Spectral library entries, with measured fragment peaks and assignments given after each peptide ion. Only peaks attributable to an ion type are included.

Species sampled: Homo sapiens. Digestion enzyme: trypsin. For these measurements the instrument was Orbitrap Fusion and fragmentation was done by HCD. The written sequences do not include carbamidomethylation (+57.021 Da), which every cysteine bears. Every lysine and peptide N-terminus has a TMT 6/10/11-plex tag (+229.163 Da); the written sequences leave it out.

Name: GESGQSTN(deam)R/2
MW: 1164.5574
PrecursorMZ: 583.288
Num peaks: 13
112.09 71 imm. R-NH3
175.12 341 y1
230.17 999 intact tag
272.13 121 y2-H2O
273.12 69 y2-NH3
290.15 99 y2
416.23 134 b2
574.28 163 precursor-H2O++
688.35 170 b5
750.34 98 y7
775.38 121 b6
876.43 105 b7
991.45 232 b8
P(correct): 0.99

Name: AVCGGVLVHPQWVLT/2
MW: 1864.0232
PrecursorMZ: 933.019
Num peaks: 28
110.07 172 imm. H
226.12 299 internal PQ
230.17 71 intact tag
235.12 45 internal HP
258.16 36 internal WV-CO
286.15 54 internal WV
301.21 107 b1
400.28 86 b2
412.20 340 internal PQW
511.27 275 internal PQWV
560.31 50 b3
561.82 244 b9++
610.34 43 b10++
624.35 90 internal PQWVL
674.38 477 b11++
743.41 116 y6
745.42 181 a6
767.41 303 b12++
773.42 414 b6
816.95 301 b13++
862.46 44 y7-H2O
873.49 112 b14++
880.47 39 y7
886.50 689 b7
957.58 64 a8
985.57 999 b8
1094.64 165 a9
1122.63 571 b9
P(correct): 0.99

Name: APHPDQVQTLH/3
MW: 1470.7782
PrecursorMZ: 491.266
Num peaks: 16
110.07 856 imm. H
156.08 861 y1
213.09 120 internal PD
230.17 618 intact tag
268.16 115 b3++
301.21 390 b1
374.20 278 b5++
398.26 270 b2
438.23 182 b6++
469.24 169 y8++
487.77 121 b7++
507.32 334 a3
535.32 999 b3
551.80 130 b8++
593.31 201 b9-H2O++
840.42 132 y7
P(correct): 0.99

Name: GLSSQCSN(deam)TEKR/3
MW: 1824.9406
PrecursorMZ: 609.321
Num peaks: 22
175.12 98 y1
230.17 130 intact tag
266.69 275 y2++
287.19 49 b1
381.74 999 y4++
400.28 71 b2
439.25 88 y5++
487.31 75 b3
515.35 39 y2-NH3
574.34 78 b4
603.32 158 precursor-H2O+++
644.40 51 y3-NH3
702.40 122 b5
713.84 75 y10++
745.44 32 y4-NH3
762.47 54 y4
860.47 49 y5-NH3
862.43 46 b6
947.50 34 y6-NH3
949.46 42 b7
1064.49 578 b8
1294.57 69 b10
P(correct): 0.99

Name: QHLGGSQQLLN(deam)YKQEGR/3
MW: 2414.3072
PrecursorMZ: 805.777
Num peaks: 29
175.12 39 y1
230.17 163 intact tag
232.14 129 y2
330.23 63 a1
358.23 176 b1
469.26 56 b7++
495.29 173 b2
505.29 999 y6++
533.29 174 b8++
562.80 228 y7++
589.83 72 b9++
608.37 119 b3
791.44 40 b6-H2O
799.77 58 precursor-H2O+++
800.10 130 precursor-NH3+++
904.48 128 y14++
937.50 48 b7
961.02 98 y15++
1009.56 168 y6
1029.55 130 y16++
1065.56 71 b8
1092.59 48 b15++
1107.56 55 y7-NH3
1124.59 181 y7
1178.65 73 b9
1237.67 76 y8
1291.74 77 b10
1389.74 40 b11-NH3
1406.76 332 b11
P(correct): 0.99

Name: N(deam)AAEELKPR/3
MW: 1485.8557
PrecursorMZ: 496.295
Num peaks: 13
158.09 125 y1-NH3
175.12 482 y1
230.17 717 intact tag
255.15 235 y2-NH3
272.17 163 y2
345.20 708 b1
371.76 290 y4++
436.28 276 y5++
487.27 129 b3
571.84 999 y8++
608.35 609 b7++
616.31 232 b4
745.36 258 b5
P(correct): 0.99